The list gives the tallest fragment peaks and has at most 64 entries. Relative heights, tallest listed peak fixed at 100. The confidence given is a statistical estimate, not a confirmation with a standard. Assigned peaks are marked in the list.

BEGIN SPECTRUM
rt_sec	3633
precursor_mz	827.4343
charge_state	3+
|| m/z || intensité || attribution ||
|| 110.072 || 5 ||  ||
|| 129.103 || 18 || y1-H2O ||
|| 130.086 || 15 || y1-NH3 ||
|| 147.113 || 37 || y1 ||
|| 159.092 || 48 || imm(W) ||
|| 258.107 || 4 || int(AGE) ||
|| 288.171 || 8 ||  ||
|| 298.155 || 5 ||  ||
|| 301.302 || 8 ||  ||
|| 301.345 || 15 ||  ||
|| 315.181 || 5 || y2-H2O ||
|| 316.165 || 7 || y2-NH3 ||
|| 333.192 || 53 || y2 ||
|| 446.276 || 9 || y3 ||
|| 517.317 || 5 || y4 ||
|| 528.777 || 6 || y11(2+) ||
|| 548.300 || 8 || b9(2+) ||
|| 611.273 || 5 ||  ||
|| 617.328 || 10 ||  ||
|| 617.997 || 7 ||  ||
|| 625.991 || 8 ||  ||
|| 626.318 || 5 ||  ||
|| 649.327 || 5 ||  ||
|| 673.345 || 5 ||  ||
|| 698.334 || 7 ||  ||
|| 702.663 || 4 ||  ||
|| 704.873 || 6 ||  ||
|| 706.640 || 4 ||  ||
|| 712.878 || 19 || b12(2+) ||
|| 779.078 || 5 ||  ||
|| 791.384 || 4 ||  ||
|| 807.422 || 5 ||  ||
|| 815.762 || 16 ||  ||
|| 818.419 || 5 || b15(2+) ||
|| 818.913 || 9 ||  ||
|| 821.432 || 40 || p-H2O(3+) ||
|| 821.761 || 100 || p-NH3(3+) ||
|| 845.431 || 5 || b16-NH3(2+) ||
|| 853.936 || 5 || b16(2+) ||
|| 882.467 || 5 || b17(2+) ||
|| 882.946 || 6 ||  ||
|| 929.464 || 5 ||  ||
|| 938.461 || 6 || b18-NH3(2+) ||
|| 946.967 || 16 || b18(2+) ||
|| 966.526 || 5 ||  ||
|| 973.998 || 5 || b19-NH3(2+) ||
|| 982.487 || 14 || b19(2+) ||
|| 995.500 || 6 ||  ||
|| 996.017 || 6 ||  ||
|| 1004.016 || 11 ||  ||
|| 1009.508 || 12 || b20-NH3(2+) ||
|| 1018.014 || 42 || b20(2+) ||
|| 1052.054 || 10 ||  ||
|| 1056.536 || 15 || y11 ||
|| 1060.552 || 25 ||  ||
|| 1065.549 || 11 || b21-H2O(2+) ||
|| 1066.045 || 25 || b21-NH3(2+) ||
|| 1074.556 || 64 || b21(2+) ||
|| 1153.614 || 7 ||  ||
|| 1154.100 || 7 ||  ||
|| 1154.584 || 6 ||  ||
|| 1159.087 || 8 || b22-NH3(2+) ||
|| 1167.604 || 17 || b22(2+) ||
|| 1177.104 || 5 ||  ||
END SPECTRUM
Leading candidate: QPISVRREEVTEPGGAGEAALWK
Assignment confidence: good, 90%
Modified residues: none | Formula: C108H174N32O35 | Calculated mass: 2479.2819 Da | Precursor error: -0.3 ppm | Intensity explained: 72% | Backbone bonds with an ion: 10 of 22 | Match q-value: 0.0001 | Protein match: Tudor and KH domain-containing protein (Tdrkh, Q80VL1) | Position in protein: 216-238 | Species: Mus musculus | Precursor neutral mass: 2479.281 Da

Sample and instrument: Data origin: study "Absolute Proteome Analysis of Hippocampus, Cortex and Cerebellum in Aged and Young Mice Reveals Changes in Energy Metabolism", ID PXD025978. The analysed material came from Mus musculus. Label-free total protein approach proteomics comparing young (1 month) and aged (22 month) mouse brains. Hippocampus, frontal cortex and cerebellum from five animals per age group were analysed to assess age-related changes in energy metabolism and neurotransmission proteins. Brain regions lysed in SDS; MED FASP digestion with LysC then trypsin without cysteine alkylation; LC-MS/MS on Q Exactive HF; MaxQuant analysis with total protein approach quantification. Experimental condition: strain: C57BL/10J; extract: SDS lysate, MED FASP LysC and trypsin digest. The proteins had been digested by trypsin. Instrument: Q Exactive HF, HCD.